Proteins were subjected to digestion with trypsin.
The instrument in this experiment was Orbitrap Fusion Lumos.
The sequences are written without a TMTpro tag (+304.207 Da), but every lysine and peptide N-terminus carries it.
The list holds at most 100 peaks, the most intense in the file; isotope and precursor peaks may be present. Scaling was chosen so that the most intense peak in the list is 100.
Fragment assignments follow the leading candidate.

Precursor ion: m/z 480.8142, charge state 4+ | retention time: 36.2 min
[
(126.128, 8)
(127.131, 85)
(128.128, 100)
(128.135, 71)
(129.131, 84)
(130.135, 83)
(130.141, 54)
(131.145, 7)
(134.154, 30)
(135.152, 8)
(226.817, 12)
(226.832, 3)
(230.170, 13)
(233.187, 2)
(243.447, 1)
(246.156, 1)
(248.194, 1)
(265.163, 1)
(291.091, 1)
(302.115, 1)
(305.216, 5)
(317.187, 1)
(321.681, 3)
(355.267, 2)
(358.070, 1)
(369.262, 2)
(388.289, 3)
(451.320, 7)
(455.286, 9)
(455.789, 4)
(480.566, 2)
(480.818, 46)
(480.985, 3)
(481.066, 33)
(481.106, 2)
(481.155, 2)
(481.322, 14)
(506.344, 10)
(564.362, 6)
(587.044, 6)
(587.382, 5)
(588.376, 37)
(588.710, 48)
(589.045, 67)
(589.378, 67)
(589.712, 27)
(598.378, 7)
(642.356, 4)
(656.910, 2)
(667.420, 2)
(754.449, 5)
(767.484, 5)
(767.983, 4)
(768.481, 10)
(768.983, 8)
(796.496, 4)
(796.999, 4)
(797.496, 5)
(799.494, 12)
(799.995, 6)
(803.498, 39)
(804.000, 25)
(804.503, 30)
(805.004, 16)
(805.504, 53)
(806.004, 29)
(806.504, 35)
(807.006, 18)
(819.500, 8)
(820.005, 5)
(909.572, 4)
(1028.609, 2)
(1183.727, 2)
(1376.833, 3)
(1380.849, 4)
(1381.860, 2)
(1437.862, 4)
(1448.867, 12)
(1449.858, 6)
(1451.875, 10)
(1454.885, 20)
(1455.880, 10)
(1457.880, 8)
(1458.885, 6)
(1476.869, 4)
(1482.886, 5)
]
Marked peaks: 451.32 -> y1+ +K, 506.34 -> y4++ +AGK, 1183.73 -> y6+ +GD, 369.26 -> b1++ +K, 909.57 -> b3+ +GD, 455.29 -> b3++, 480.82 -> parent++++, 305.22 -> intact tag, 126.13 -> reporter ion, 127.13 -> reporter ion, 128.13 -> reporter ion, 128.14 -> reporter ion, 129.13 -> reporter ion, 130.14 -> reporter ion, 130.14 -> reporter ion, 131.15 -> reporter ion, 134.15 -> reporter ion, 135.15 -> reporter ion, 455.79 -> b3++ iso1, 481.07 -> parent++++ iso1
Rank 1: KGDAGKK, strong, 85% / none of these, very weak, 15%
Modifications: only the fixed ones
Formula: C61[13C]28H154N14[15N]8O22
Mass error: -1.7 ppm
Share of listed intensity explained: 46%
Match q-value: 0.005
Neutral mass: 1919.228 Da
Residues whose order the peaks leave open: G2-D3, A4-K6